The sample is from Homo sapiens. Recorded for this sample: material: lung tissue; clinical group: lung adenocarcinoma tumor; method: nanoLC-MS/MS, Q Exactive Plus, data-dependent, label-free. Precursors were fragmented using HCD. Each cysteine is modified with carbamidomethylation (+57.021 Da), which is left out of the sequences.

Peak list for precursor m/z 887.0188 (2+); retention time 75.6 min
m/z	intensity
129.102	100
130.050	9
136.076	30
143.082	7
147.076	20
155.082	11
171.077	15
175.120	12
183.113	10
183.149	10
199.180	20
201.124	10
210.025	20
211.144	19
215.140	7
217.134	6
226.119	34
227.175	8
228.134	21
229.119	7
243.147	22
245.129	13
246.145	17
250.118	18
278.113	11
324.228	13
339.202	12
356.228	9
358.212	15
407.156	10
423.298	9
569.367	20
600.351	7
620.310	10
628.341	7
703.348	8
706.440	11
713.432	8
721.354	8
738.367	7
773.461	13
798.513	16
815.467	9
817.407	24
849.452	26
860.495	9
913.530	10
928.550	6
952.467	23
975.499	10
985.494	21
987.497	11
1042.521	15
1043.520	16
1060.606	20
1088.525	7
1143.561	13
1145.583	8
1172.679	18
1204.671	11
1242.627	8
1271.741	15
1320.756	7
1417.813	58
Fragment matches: y1-NH3 (130.05), y1 (147.08), b2 (228.13), y2-NH3 (229.12), y2 (246.15), PLI internal (324.23), b3-NH3 (339.20), b3 (356.23), PFL internal (358.21), PLIV internal (423.30), y5 (569.37), b5 (600.35), PFLFD internal (620.31), b6 (713.43), PFLFDT internal (721.35), y13(2+) (773.46), y7 (798.51), b7 (860.50), y8 (913.53), y9 (1060.61), b10 (1204.67), y11 (1320.76), y12 (1417.81)
Proposed sequence: LNKPFLFDTKPLIVQ (0.99)
Modified residues: none; Calculated monoisotopic mass: 1772.0236 Da; Share of listed intensity explained: 33%; Bonds covered: 10 of 14; From protein: Calnexin (CANX, P27824); Residues: 135-149